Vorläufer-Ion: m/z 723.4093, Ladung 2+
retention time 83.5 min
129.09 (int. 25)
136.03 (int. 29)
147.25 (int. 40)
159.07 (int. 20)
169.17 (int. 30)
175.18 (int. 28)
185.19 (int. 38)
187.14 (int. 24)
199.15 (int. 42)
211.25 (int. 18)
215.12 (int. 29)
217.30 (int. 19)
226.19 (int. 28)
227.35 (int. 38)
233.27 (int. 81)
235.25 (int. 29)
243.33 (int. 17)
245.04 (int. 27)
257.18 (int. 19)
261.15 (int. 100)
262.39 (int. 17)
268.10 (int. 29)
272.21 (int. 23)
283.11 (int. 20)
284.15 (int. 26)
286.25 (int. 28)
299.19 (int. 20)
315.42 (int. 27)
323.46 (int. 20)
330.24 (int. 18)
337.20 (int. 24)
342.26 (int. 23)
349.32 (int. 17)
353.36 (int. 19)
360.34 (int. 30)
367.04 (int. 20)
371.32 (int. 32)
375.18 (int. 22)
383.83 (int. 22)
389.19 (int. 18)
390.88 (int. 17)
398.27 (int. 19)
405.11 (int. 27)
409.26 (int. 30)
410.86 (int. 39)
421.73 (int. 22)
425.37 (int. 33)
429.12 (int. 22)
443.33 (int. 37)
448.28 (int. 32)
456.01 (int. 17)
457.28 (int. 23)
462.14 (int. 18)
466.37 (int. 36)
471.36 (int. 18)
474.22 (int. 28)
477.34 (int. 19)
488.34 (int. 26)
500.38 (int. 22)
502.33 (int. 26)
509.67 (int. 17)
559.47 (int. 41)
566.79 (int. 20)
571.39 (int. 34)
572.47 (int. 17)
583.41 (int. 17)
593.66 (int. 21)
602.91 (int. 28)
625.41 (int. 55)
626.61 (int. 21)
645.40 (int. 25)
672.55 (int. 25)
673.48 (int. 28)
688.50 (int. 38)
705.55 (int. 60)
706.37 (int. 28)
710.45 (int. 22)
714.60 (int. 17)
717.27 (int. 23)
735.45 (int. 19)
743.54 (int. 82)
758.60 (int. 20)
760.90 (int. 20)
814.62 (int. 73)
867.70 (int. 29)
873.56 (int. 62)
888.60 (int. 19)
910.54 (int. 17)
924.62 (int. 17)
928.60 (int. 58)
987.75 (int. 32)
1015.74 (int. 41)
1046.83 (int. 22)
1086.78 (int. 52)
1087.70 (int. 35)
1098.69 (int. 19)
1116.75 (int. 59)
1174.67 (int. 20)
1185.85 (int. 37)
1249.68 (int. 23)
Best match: FIVASNAALAEIAR (prob. 99%)
Monoisotopic mass: 1444.8038 Da
Mass error: +0.2 ppm
Explained intensity: 27%
Bonds covered: 10 of 13
Protein: Nucleic acid-binding protein, putative, HRDC family (DR_2444, Q9RRP4)
Location: 557-570
Taxon: Deinococcus radiodurans
Observed mass: 1444.804 Da
Annotation: y1 at 175.18, y4 at 488.34, y5 at 559.47, y6 at 672.55, y7 at 743.54, y8 at 814.62, y9 at 928.60, y10 at 1015.74, y11 at 1086.78, y12 at 1185.85, y12^2+ at 593.66, b2 at 261.15, b3 at 360.34, y4-NH3 at 471.36, b2-H2O at 243.33, b5-H2O at 500.38, a2 at 233.27, b3-H2O or y3-NH3 at 342.26, prec-H2O^2+ at 714.60

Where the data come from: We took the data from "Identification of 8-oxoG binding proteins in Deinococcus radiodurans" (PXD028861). Species of origin: Deinococcus radiodurans R1 = ATCC 13939 = DSM 20539. Experimental condition: strain: R1 (ATCC 13939); material: whole-cell lysate; genotype: wild type; treatment: 8-oxoG-modified RNA bait; medium: TGY; time: harvested at OD600 0.8; extract: RNA affinity pull-down eluate. Proteins were digested with trypsin. The experiment used HCD for fragmentation. Fragment masses are of low resolution, good to about 0.5 m/z.